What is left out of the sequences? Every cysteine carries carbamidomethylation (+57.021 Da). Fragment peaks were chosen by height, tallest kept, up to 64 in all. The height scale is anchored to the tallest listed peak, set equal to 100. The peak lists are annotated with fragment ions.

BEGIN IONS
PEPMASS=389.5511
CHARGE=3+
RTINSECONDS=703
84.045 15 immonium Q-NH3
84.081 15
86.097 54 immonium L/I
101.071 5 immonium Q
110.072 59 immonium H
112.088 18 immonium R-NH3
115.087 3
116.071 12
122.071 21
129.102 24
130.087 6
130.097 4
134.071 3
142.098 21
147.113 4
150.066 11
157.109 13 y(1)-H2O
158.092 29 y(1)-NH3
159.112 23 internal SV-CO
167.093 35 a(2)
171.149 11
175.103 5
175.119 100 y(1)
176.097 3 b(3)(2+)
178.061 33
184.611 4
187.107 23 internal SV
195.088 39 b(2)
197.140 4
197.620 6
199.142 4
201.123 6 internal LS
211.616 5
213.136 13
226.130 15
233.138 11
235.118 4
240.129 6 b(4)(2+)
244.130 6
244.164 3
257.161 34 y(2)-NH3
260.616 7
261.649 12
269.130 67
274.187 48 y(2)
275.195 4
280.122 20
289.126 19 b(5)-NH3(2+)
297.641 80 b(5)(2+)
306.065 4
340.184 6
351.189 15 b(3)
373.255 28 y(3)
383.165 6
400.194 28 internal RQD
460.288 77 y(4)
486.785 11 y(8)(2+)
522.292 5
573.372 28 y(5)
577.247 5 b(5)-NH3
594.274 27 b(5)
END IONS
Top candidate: GHRQDLSVVR
Conf.: 99%
Chemical formula: C48H83N19O15
Error: -0.1 ppm
Intensity explained: 69%
Bond coverage: 8 of 9
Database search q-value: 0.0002
Order not shown by the fragments: G1-H2

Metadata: Species: Hyphomicrobium sp. MC8b. Sample details: strain: MC8b; material: cells; medium: mineral minimal medium; time: exponential phase; genome: PRJEB40967. The enzyme used for digestion was trypsin. The instrument was Q Exactive HF.